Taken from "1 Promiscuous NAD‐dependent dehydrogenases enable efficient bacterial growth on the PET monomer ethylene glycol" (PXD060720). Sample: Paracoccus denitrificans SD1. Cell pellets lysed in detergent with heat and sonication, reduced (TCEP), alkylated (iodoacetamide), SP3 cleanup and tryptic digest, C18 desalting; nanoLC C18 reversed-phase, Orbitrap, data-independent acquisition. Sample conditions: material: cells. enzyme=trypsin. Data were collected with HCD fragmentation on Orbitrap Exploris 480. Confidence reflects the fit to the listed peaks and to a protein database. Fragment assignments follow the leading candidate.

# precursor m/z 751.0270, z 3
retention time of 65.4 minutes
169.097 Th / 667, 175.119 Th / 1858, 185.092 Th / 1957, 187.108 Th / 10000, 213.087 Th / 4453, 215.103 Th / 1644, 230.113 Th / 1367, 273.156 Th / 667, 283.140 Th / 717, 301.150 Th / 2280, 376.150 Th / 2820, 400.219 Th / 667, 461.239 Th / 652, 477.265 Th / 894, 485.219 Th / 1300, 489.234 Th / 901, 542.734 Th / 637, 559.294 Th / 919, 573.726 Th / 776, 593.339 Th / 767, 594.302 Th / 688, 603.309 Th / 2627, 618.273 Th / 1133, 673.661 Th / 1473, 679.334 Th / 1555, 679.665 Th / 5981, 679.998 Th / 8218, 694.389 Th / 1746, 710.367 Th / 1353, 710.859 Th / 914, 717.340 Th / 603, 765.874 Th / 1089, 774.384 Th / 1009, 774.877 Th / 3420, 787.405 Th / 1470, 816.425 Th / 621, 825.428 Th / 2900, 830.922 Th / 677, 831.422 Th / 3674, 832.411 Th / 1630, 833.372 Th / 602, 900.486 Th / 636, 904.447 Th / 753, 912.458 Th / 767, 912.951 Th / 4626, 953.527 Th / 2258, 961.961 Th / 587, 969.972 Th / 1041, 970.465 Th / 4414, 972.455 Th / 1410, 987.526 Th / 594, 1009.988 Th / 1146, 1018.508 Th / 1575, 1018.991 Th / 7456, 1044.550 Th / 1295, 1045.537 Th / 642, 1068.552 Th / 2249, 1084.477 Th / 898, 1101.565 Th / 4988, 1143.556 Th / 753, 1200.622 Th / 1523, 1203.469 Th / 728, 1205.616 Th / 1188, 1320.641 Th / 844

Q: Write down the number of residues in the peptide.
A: It contains 19 residues.

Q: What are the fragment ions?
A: y1 at 175.119, y5 at 593.339, y6 at 694.389, y7 at 825.428, y8 at 953.527, y8++ at 477.265, y9 at 1068.552, y10 at 1205.616, y10++ at 603.309, y11 at 1320.641, y13++ at 774.877, y14++ at 831.422, y15++ at 912.951, y16++ at 970.465, y17++ at 1018.991, y17+++ at 679.665, b2 at 215.103, y10-H2O++ at 594.302, y13-H2O++ at 765.874, y15-NH3++ at 904.447, y17-H2O++ at 1009.988, a2 at 187.108, int(PD-CO) at 185.092, int(PD) at 213.087, int(PDY) at 376.150, int(PDYL) at 489.234, int(PDYLE) at 618.273, y17+++ M+1 at 679.998

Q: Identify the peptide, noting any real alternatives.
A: DVPDYLEVDHN[Deamidated]KMTATFVR
Match probability: 0.99
Could also be: none in contention